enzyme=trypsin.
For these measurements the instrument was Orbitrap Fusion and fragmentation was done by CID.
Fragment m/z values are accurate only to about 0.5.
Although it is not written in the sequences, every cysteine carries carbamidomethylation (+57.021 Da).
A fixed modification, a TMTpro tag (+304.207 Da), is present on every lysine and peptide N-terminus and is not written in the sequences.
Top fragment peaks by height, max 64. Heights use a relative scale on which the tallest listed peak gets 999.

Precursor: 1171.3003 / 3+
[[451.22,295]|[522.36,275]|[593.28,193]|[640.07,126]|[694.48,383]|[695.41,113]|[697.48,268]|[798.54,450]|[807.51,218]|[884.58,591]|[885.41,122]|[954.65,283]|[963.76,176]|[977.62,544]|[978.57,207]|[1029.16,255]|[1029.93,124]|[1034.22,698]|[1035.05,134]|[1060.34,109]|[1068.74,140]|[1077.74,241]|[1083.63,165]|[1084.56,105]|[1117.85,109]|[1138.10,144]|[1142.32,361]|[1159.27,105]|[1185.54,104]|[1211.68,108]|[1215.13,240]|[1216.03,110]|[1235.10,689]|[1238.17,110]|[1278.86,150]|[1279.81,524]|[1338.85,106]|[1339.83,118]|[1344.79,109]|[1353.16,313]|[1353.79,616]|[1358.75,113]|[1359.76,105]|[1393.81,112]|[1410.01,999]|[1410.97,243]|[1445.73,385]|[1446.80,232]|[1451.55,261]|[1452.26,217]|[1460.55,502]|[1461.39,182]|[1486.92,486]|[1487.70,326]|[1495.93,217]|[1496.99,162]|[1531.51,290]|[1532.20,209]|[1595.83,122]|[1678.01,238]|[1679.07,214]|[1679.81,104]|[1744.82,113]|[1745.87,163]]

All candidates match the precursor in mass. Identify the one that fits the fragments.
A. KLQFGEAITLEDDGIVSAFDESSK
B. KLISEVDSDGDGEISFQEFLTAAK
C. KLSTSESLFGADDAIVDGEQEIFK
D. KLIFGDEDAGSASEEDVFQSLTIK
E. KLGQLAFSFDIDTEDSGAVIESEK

B

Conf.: very strong
Assigned peaks: 451.22 [y1]; 522.36 [y2]; 593.28 [y3]; 640.07 [b6^2+]; 694.48 [y4]; 695.41 [y4 13C]; 697.48 [b7^2+]; 798.54 [b9^2+]; 807.51 [y5]; 884.58 [b11^2+]; 954.65 [y6]; 963.76 [b3]; 977.62 [b13^2+]; 1034.22 [b14^2+]; 1060.34 [y17^2+]; 1068.74 [b15-H2O^2+]; 1077.74 [b15^2+]; 1083.63 [y7]; 1084.56 [y7 13C]; 1117.85 [y18^2+]; 1142.32 [b16-H2O^2+]; 1211.68 [y8]; 1215.13 [b17^2+]; 1278.86 [b6]; 1279.81 [b18^2+]; 1353.16 [b19^2+]; 1358.75 [y9]; 1359.76 [y9 13C]; 1393.81 [b7]; 1410.01 [b20^2+]; 1445.73 [y10]; 1446.80 [y10 13C]; 1460.55 [b21^2+]; 1486.92 [b22-H2O^2+]; 1495.93 [b22^2+]; 1531.51 [b23^2+]; 1595.83 [b9]; 1744.82 [y13]